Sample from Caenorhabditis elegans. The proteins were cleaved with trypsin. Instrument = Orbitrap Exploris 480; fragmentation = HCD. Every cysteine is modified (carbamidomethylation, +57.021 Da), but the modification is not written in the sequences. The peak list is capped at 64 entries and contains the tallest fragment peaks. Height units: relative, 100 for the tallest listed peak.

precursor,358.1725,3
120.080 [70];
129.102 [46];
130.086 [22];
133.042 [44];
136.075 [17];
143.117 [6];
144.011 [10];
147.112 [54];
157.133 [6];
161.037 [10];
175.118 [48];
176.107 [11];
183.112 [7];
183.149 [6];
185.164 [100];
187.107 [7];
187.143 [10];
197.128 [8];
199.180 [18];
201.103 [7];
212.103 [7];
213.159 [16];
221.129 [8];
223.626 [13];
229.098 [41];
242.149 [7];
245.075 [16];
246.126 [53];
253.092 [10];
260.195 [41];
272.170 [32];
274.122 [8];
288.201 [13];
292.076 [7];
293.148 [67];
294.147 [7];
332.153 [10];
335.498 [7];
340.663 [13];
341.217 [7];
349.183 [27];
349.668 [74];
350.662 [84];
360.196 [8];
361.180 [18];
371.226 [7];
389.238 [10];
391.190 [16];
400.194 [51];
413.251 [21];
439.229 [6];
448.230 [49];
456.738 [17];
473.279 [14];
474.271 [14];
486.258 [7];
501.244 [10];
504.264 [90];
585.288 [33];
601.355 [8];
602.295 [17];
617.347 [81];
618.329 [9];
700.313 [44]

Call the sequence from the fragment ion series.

Precursor (3+) at m/z 358.1725: neutral mass 1071.496 Da.

Series: y; read from: C-terminus; start: water plus a proton (19.018):
y1 175.118: +156.100 = R
y2 288.201: +113.083 = L/I
y3 448.230: +160.029 = C(+57.02)
y4 585.288: +137.058 = H
y5 700.313: +115.025 = D
Whole peptide (MH+) minus the last y ion: 372.19 = a stretch that the mass alone does not identify

That gives (372.19 Da)DHCLR; these steps do not settle the rest. L = Leu or Ile.

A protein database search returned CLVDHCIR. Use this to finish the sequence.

- C[Carbamidomethyl]LV: calculated 372.183, observed 372.19
Total: 1071.495 Da calculated, 1071.496 Da from the precursor.

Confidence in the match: very high
Fragment assignments: 350.662 = y5++, 293.148 = y4++, 246.126 = a2, 400.194 = y6++, 448.230 = y3, 175.118 = y1, 700.313 = y5, 133.042 = a1, 585.288 = y4, 456.738 = y7++, 391.190 = y6-H2O++, 288.201 = y2, 274.122 = b2